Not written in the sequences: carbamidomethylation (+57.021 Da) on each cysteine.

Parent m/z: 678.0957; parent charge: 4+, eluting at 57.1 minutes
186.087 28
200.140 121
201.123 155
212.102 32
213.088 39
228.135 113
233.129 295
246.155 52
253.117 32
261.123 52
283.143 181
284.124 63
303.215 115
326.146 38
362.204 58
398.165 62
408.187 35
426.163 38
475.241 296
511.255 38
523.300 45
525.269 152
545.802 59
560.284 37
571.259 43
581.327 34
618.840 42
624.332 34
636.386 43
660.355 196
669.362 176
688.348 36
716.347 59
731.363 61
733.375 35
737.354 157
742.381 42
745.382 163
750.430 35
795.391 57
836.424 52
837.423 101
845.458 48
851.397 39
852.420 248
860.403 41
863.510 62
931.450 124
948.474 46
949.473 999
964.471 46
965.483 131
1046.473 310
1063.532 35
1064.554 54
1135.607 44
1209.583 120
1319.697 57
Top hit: KSGHIINIGSTAGTYPYPGGNVYGASK
Confidence in the match: 99%
Could also be: -
Mods: none
Precursor error: -0.8 ppm
Intensity explained: 60%
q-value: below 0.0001
Protein's organism: Streptococcus mutans
Measured neutral mass: 2708.354 Da
Peak annotations: y4 = 362.204, y5 = 525.269, y6 = 624.332, y8 = 795.391, y9 = 852.420, y10 = 949.473, y10 2+ = 475.241, y12 = 1209.583, y14 2+ = 737.354, b5 = 523.300, b6 = 636.386, b7 = 750.430, b8 = 863.510, b13 2+ = 618.840, b14 2+ = 669.362, b11-H2O 2+ = 545.802, b12-H2O 2+ = 581.327, b14-H2O = 1319.697, b14-H2O 2+ = 660.355, b15-NH3 2+ = 742.381, int(IN-CO) = 200.140, int(PGG) = 212.102, int(IN) = 228.135, int(YP-CO) = 233.129, int(YP) = 261.123, int(PGGN) = 326.146

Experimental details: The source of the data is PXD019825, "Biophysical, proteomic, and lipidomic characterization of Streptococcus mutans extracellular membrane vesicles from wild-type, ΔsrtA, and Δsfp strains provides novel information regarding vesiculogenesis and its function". The sample analysed here came from Streptococcus mutans serotype C. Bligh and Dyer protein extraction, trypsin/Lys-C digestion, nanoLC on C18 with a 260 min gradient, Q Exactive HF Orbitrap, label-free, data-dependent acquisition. Recorded for this sample: material: cytoplasmic membrane; medium: Terleckyj defined medium; genotype: srtA deletion. The digestion used trypsin. Instrument: Q Exactive HF.